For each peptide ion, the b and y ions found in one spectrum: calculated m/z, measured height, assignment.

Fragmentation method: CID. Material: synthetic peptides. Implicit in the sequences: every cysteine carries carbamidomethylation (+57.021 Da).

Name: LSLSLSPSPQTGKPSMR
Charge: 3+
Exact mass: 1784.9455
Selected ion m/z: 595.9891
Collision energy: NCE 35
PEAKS
175.119:0.009 <y1>
197.099:0.006 <y3++>
201.123:0.031 <b2>
306.159:0.008 <y2>
314.207:0.012 <b3>
338.184:0.011 <y6++>
388.708:0.013 <y7++>
393.191:0.010 <y3>
401.239:0.069 <b4>
490.244:0.162 <y4>
501.263:1.000 <y9++>
514.324:0.095 <b5>
544.779:0.168 <y10++>
593.306:0.001 <y11++>
601.356:0.033 <b6>
618.339:0.025 <y5>
636.822:0.887 <y12++>
675.361:0.073 <y6>
697.388:0.042 <b14++>
698.408:0.016 <b7>
736.880:0.296 <y14++>
740.904:0.006 <b15++>
776.408:0.083 <y7>
785.440:0.031 <b8>
806.424:0.007 <b16++>
836.938:0.038 <y16++>
882.493:0.005 <b9>
904.467:0.015 <y8>
1001.520:0.054 <y9>
1010.552:0.002 <b10>
1088.552:0.004 <y10>
1111.599:0.001 <b11>

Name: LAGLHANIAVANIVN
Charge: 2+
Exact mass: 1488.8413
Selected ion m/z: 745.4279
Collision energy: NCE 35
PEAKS
232.129:0.047 <y2>
242.150:0.003 <b3>
345.213:0.022 <y3>
355.234:0.006 <b4>
431.251:0.007 <b9++>
459.256:0.040 <y4>
480.785:0.060 <b10++>
492.293:0.013 <b5>
516.303:0.079 <b11++>
530.293:0.144 <y5>
563.330:0.015 <b6>
568.315:0.013 <y11++>
573.325:0.435 <b12++>
629.867:1.000 <b13++>
653.367:0.019 <y13++>
677.373:0.045 <b7>
679.401:0.891 <b14++>
700.399:0.085 <y7>
790.457:0.114 <b8>
813.483:0.014 <y8>
861.494:0.152 <b9>
927.526:0.008 <y9>
960.562:0.451 <b10>
998.563:0.005 <y10>
1031.600:0.177 <b11>
1135.622:0.007 <y11>
1145.643:0.123 <b12>
1248.706:0.002 <y12>
1258.727:0.252 <b13>
1305.727:0.002 <y13>
1357.795:0.011 <b14>

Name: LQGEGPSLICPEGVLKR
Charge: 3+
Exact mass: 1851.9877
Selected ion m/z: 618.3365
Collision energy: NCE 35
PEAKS
175.119:0.001 <y1>
242.150:0.062 <b2>
258.187:0.002 <y4++>
286.698:0.004 <y5++>
299.171:0.008 <b3>
303.214:0.001 <y2>
351.219:0.002 <y6++>
399.745:0.022 <y7++>
416.298:0.004 <y3>
428.214:0.022 <b4>
479.761:0.023 <y8++>
485.235:0.005 <b5>
515.366:0.003 <y4>
536.303:0.020 <y9++>
572.388:0.012 <y5>
582.288:0.006 <b6>
592.845:0.011 <y10++>
636.361:0.005 <y11++>
669.320:0.004 <b7>
684.887:0.074 <y12++>
701.430:0.002 <y6>
713.398:0.089 <y13++>
777.919:0.044 <y14++>
782.404:0.010 <b8>
798.483:0.028 <y7>
806.430:1.000 <y15++>
839.945:0.003 <b16++>
870.459:0.024 <y16++>
895.488:0.006 <b9>
958.514:0.012 <y8>
1055.519:0.002 <b10>
1071.598:0.004 <y9>
1184.682:0.001 <y10>
1281.614:0.001 <b12>
1368.767:0.001 <y12>
1437.704:0.001 <b14>
1550.788:0.001 <b15>

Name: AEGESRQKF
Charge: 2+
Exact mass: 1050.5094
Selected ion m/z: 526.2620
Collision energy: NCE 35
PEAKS
166.086:0.020 <y1>
201.087:0.180 <b2>
258.108:0.105 <b3>
294.181:0.127 <y2>
333.190:0.010 <y5++>
379.675:0.010 <b7++>
387.151:0.089 <b4>
397.711:0.054 <y6++>
422.240:0.013 <y3>
426.222:1.000 <y7++>
443.723:0.477 <b8++>
490.743:0.214 <y8++>
630.284:0.121 <b6>
665.373:0.292 <y5>
758.343:0.147 <b7>
794.416:0.152 <y6>
851.437:0.175 <y7>
886.438:0.075 <b8>

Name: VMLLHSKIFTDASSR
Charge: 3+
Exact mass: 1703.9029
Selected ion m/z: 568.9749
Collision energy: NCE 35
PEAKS
175.095:0.024 <y3++>
175.119:0.024 <y1>
231.116:0.110 <b2>
262.151:0.021 <y2>
268.127:0.015 <y5++>
297.675:0.012 <b5++>
318.651:0.022 <y6++>
341.191:0.052 <b6++>
344.200:0.113 <b3>
349.183:0.063 <y3>
392.185:0.040 <y7++>
405.239:0.051 <b7++>
420.220:0.176 <y4>
448.727:0.050 <y8++>
457.284:0.067 <b4>
461.781:0.125 <b8++>
512.775:0.198 <y9++>
535.247:0.372 <y5>
535.315:0.372 <b9++>
556.291:0.749 <y10++>
585.839:0.048 <b10++>
594.343:0.086 <b5>
624.820:0.530 <y11++>
636.295:0.367 <y6>
643.352:0.157 <b11++>
681.362:0.391 <y12++>
681.375:0.391 <b6>
722.387:0.139 <b13++>
737.904:1.000 <y13++>
783.363:0.204 <y7>
803.424:0.189 <y14++>
809.470:0.132 <b7>
896.447:0.060 <y8>
922.554:0.056 <b8>
1024.542:0.015 <y9>
1069.623:0.017 <b9>
1111.574:0.028 <y10>
1170.670:0.002 <b10>

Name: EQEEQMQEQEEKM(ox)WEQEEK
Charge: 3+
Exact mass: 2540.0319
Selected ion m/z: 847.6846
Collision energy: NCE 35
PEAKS
258.108:0.019 <b2>
267.132:0.004 <y4++>
276.155:0.026 <y2>
331.653:0.003 <y5++>
387.151:0.077 <b3>
405.198:0.040 <y3>
424.693:0.006 <y6++>
498.211:0.172 <y7++>
516.194:0.028 <b4>
533.257:0.086 <y4>
562.258:0.085 <y8++>
626.779:0.173 <y9++>
644.252:0.040 <b5>
662.299:0.107 <y5>
691.301:0.172 <y10++>
755.330:0.221 <y11++>
775.293:0.017 <b6>
819.851:0.501 <y12++>
883.881:0.653 <y13++>
903.351:0.021 <b7>
949.401:1.000 <y14++>
995.414:0.077 <y7>
1004.899:0.172 <b15++>
1032.394:0.019 <b8>
1077.951:0.542 <y16++>
1123.509:0.013 <y8>
1142.473:0.649 <y17++>
1160.452:0.005 <b9>
1206.502:0.003 <y18++>
1289.495:0.009 <b10>
1418.538:0.006 <b11>
1509.653:0.002 <y11>

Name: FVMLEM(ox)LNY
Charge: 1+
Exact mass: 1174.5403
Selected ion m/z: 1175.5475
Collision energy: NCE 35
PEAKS
378.185:0.010 <b3>
409.208:0.008 <y3>
491.269:0.026 <b4>
556.244:0.116 <y4>
620.311:0.097 <b5>
685.286:0.108 <y5>
767.347:0.313 <b6>
798.370:0.134 <y6>
880.431:1.000 <b7>
929.411:0.216 <y7>
994.474:0.860 <b8>
1028.479:0.023 <y8>

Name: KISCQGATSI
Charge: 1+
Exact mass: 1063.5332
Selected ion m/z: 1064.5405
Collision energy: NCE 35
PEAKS
320.182:0.003 <y3>
329.218:0.026 <b3>
391.219:0.007 <y4>
448.240:0.013 <y5>
489.249:0.075 <b4>
576.299:0.094 <y6>
617.308:0.212 <b5>
674.329:0.213 <b6>
736.329:0.122 <y7>
745.366:0.729 <b7>
823.361:0.176 <y8>
846.414:1.000 <b8>
933.446:0.881 <b9>
936.445:0.091 <y9>

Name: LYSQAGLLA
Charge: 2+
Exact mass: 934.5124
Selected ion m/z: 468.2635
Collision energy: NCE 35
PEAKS
203.139:0.375 <y2>
277.155:0.082 <b2>
316.223:0.130 <y3>
364.187:0.056 <b3>
373.245:0.375 <y4>
444.282:0.404 <y5>
492.245:0.228 <b4>
563.282:0.426 <b5>
572.340:0.050 <y6>
620.304:0.153 <b6>
659.372:0.047 <y7>
733.388:1.000 <b7>
822.436:0.034 <y8>
846.472:0.597 <b8>

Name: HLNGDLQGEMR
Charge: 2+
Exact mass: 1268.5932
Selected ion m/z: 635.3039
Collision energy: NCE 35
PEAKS
251.150:0.294 <b2>
269.124:0.001 <b5++>
306.159:0.134 <y2>
325.666:0.001 <b6++>
365.193:0.017 <b3>
418.206:0.003 <b8++>
422.215:0.007 <b4>
435.202:0.005 <y3>
453.211:0.001 <y8++>
482.728:0.003 <b9++>
492.223:0.076 <y4>
510.232:0.006 <y9++>
537.242:0.156 <b5>
548.248:0.003 <b10++>
566.774:0.036 <y10++>
620.282:0.054 <y5>
650.326:0.024 <b6>
733.366:0.236 <y6>
778.384:0.044 <b7>
835.406:0.014 <b8>
848.393:0.036 <y7>
905.415:0.233 <y8>
964.448:0.145 <b9>
1019.457:1.000 <y9>
1095.489:0.020 <b10>
1132.542:0.168 <y10>